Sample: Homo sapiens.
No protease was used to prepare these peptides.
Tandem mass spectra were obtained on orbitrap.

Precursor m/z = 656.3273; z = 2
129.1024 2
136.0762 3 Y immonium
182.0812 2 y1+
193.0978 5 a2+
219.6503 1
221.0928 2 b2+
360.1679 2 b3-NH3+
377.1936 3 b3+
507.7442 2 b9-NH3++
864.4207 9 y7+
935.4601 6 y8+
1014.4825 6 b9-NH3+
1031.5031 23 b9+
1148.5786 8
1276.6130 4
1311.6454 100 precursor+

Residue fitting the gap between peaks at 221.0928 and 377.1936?
The difference is 156.1008, which corresponds to arginine (R), residue mass 156.1011.

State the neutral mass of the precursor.
Neutral mass = 2 × (m/z − 1.00728) = 1310.640 Da.

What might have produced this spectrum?
GYRAPSRQDVY
ID confidence: 99%

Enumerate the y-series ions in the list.
y1, y7 and y8.

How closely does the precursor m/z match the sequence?
Against the calculated m/z of 656.3257, the error is +2.5 ppm.